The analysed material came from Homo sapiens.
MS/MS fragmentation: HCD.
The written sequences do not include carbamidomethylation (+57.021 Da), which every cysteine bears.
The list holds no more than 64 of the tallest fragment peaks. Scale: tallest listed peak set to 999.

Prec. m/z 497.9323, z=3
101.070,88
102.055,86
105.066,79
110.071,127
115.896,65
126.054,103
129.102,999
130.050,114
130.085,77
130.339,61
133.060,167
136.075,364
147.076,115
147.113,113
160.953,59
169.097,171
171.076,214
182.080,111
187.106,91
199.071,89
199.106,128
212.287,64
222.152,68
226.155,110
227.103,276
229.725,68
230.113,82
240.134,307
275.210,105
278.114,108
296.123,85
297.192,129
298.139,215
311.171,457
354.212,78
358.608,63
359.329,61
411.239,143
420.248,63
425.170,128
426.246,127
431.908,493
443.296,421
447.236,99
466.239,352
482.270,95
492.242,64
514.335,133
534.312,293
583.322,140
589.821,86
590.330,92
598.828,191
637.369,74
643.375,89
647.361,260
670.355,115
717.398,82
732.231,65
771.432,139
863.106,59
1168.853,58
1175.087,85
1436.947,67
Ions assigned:
y1: 147.113
y2: 275.210
y4: 443.296
y4²⁺: 222.152
y5: 514.335
y6: 643.375
y7: 771.432
y10²⁺: 534.312
y11²⁺: 598.828
y12²⁺: 647.361
y12³⁺: 431.908
b2: 199.071
b3: 296.123
b4: 425.170
y1-H2O: 129.102
y1-NH3: 130.085
y11-H2O²⁺: 589.821
b3-H2O: 278.114
a2: 171.076
internal-APA: 240.134
internal-APK: 297.192
internal-PEA: 298.139
internal-PKQ: 354.212
imm(Q): 101.070
imm(E): 102.055
Likeliest peptide: [-17.0265]-QSPEAPKQEAPAKK
Estimated confidence: confident
Modified residues: cyclisation to pyroglutamate on the N-terminus; Calculated monoisotopic mass: 1490.7729 Da; Error: +1.4 ppm; Intensity explained: 51%; Backbone bonds with an ion: 9 of 13; Protein's organism: Homo sapiens; Observed mass: 1490.775 Da